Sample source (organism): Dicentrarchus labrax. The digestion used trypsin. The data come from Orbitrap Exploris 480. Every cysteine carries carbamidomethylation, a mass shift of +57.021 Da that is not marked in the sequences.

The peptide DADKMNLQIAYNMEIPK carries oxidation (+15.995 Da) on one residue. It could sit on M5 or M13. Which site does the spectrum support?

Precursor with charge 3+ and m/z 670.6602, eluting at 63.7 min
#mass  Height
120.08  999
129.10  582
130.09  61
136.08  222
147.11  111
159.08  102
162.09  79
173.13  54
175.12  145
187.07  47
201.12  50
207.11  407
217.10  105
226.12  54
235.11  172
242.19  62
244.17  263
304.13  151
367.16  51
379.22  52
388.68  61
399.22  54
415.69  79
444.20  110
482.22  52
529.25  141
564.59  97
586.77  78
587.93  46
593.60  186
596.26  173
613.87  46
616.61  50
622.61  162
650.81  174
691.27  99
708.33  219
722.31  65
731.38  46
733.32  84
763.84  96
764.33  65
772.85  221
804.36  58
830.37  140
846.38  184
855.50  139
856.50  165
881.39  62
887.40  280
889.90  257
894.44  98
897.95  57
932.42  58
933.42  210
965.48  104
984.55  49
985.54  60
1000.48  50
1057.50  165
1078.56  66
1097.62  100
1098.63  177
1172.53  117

There is a fit between b6 at 691.27, y7 at 894.44 and y8 at 965.48 and M5, and none between b6 at 691.27, y7 at 894.44 and y8 at 965.48 and M13. Site = M5; peptide = DADKM[Oxidation]NLQIAYNMEIPK.

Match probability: 99%
Matched peaks: {"129.10": "y1-18", "130.09": "y1-17", "136.08": "Y immonium", "147.11": "y1", "159.08": "a2", "187.07": "b2", "244.17": "y2", "691.27": "b6", "731.38": "y6", "804.36": "b7", "894.44": "y7", "932.42": "b8", "965.48": "y8", "1078.56": "y9"}